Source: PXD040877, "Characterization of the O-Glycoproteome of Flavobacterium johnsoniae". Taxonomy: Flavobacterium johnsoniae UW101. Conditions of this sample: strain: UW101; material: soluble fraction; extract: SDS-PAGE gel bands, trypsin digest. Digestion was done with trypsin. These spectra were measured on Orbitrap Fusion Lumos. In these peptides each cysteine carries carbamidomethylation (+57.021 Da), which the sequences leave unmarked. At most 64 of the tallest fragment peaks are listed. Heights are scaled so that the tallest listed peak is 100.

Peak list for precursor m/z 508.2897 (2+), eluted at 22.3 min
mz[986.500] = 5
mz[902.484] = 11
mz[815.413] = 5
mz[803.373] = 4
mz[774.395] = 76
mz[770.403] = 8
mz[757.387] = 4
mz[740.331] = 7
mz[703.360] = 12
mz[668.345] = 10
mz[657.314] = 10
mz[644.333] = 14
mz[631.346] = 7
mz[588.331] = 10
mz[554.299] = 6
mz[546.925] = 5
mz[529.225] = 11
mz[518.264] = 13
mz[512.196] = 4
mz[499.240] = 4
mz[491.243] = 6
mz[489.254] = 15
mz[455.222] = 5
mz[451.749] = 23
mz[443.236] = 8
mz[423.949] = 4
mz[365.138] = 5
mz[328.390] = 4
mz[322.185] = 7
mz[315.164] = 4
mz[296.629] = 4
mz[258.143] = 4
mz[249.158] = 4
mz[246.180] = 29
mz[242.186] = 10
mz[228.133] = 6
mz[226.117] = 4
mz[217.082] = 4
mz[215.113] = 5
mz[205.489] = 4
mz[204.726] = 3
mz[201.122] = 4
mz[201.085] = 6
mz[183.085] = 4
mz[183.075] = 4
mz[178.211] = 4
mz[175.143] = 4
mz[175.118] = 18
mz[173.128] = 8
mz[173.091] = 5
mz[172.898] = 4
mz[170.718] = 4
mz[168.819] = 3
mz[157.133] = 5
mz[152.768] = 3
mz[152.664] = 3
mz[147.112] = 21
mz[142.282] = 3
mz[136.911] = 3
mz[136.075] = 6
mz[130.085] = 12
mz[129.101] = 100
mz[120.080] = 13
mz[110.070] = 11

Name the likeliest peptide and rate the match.
IKADINDVK
Assignment confidence: very high

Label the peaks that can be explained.
147.112: y1, 246.180: y2, 588.331: y5, 703.360: y6, 774.395: y7, 902.484: y8, 451.749: y8²⁺, 242.186: b2, 770.403: b7, 129.101: y1-H2O, 130.085: y1-NH3, 443.236: y8-NH3²⁺, 315.164: int. KAD